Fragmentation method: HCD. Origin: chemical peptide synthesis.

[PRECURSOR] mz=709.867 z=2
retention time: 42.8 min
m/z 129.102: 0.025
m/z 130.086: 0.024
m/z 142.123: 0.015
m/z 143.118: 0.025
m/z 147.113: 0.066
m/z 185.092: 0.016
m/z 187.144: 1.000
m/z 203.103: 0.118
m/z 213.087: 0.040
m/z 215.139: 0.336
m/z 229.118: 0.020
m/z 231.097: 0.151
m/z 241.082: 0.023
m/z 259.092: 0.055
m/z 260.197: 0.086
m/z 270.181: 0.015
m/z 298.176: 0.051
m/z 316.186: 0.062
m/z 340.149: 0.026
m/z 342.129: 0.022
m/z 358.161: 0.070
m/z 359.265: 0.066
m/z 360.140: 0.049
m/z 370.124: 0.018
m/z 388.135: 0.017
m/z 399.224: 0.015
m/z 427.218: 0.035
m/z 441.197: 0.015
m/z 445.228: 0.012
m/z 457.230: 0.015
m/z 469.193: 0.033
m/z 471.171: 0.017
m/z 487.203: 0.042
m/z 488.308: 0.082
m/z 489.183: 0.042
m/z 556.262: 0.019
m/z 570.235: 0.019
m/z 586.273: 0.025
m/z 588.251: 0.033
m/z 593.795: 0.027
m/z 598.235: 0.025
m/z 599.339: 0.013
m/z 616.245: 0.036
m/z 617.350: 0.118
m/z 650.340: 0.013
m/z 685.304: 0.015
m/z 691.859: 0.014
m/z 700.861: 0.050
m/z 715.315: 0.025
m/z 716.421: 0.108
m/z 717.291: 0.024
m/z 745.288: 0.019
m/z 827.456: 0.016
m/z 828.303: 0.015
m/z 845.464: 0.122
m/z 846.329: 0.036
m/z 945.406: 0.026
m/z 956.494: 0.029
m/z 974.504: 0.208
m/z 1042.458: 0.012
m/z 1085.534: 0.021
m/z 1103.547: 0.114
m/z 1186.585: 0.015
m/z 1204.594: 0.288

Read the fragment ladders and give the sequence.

Neutral mass 1417.719 Da (precursor m/z 709.867, 2+).

y ions, from the C-terminus, starting at water plus a proton (19.018):
y1 147.113: +128.095 = K
y2 260.197: +113.084 = L/I
y3 359.265: +99.068 = V
y4 488.308: +129.043 = E
y5 617.350: +129.042 = E
y6 716.421: +99.071 = V
y7 845.464: +129.043 = E
y8 974.504: +129.040 = E
y9 1103.547: +129.043 = E
y10 1204.594: +101.047 = T
From: last y ion; to: whole peptide (MH+); difference: 214.13 = a gap that may be L/I + T (this step gives no order)

Start at 1.007 (a proton) and follow the b series from the N-terminus:
b2 215.139: +214.132 = a gap that may be L/I + T (this step gives no order)
b3 316.186: +101.047 = T
b4 445.228: +129.042 = E

Partial sequence: <gap 214.132>TEEEVEEVLK. Any L could be I.

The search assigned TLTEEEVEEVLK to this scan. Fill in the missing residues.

TL weighs 214.132, for the gap of 214.132.
Calculated mass 1417.719 Da; observed 1417.719 Da.

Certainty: high
Labelled peaks: y1-H2O (129.102) | y1-NH3 (130.086) | y1 (147.113) | a2 (187.144) | TE-CO internal (203.103) | TE-H2O internal (213.087) | b2 (215.139) | EV internal (229.118) | TE internal (231.097) | EE-H2O internal (241.082) | EE internal (259.092) | y2 (260.197) | b3-H2O (298.176) | b3 (316.186) | EEV-H2O internal (340.149) | TEE-H2O internal (342.129) | EEV internal (358.161) | y3 (359.265) | TEE internal (360.140) | EEE-H2O internal (370.124) | EEE internal (388.135) | b4-H2O (427.218) | b4 (445.228) | VEEV internal (457.230) | EEEV internal (487.203) | y4 (488.308) | TEEE internal (489.183) | b5-H2O (556.262) | y10-H2O++ (593.795) | y5-H2O (599.339) | y5 (617.350) | y11-H2O++ (650.340) | b6-H2O (685.304) | precursor-H2O++ (700.861) | y6 (716.421) | y7-H2O (827.456) | y7 (845.464) | y8-H2O (956.494) | y8 (974.504) | b9-H2O (1042.458) | y9-H2O (1085.534) | y9 (1103.547) | y10-H2O (1186.585) | y10 (1204.594)